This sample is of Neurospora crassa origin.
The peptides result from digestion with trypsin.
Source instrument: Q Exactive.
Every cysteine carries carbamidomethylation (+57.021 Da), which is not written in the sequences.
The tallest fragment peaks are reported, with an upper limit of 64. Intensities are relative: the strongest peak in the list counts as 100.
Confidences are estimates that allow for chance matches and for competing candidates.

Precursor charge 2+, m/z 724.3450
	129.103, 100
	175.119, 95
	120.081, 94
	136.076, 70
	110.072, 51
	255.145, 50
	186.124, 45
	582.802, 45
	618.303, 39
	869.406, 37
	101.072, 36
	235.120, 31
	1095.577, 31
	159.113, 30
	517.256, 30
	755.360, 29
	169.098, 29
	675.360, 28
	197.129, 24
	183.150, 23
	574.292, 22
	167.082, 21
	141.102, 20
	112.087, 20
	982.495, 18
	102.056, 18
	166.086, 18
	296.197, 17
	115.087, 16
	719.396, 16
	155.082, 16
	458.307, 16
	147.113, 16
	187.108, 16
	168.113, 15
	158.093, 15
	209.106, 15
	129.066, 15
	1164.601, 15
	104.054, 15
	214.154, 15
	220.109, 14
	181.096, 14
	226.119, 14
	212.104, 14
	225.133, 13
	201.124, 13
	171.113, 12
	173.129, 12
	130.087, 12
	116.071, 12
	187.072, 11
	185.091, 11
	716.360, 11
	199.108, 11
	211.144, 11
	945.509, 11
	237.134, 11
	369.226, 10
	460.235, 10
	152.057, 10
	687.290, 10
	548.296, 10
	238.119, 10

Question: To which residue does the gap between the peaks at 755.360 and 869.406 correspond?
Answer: Gap 114.046: asparagine (N), residue mass 114.043.

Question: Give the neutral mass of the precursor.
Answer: Multiplying (m/z − 1.00728) by 2 gives a neutral mass of 1446.675 Da.

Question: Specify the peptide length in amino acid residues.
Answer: Residue count: 13.

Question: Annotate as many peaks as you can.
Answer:
imm(M)	104.054
imm(H)	110.072
imm(R-NH3)	112.087
y1-NH3	158.093
b2-H2O	168.113
b2-NH3	169.098
y1	175.119
b2	186.124
internal GGP	212.104
b3-H3PO4	255.145
y4	460.235
y5	517.256
y10++	548.296
y11-H3PO4++	582.802
y6	618.303
precursor-H3PO4++	675.360
y7	755.360
y8	869.406
y9	982.495
y10	1095.577
y11-H3PO4	1164.601

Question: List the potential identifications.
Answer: GKS(+79.97)LLNHTGGPMR (99%)

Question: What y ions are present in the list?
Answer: y1, y4, y5, y6, y7, y8, y9 and y10.

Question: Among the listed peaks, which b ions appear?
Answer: b2.

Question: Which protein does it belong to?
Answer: DUF4045 domain-containing protein (NCU00219, Q7RXK8), residues 624 to 636.